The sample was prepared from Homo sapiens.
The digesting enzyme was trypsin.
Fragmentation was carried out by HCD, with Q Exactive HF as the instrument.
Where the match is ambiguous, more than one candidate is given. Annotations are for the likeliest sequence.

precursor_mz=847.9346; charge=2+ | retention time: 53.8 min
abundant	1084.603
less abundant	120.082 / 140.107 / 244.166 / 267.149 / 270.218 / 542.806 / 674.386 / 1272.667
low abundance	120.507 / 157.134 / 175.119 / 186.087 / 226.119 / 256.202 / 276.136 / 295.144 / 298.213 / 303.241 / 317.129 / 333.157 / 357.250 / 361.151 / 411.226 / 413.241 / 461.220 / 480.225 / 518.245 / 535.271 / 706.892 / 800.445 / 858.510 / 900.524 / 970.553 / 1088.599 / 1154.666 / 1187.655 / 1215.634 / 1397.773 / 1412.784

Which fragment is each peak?
immonium F (120.08), y1 (175.12), int. QG (186.09), a2 (267.15), int. FQ (276.14), b2 (295.14), int. QGM (317.13), int. FQG (333.16), int. PEK[+56.0262] (411.23), b4 (480.23), y9++ (542.81), y6 (674.39), y7 (858.51), y9 (1084.60), y10 (1215.63), y11 (1272.67)

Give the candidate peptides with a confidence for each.
  FFQGMPEK[+56.0262]PTTTVR [90%]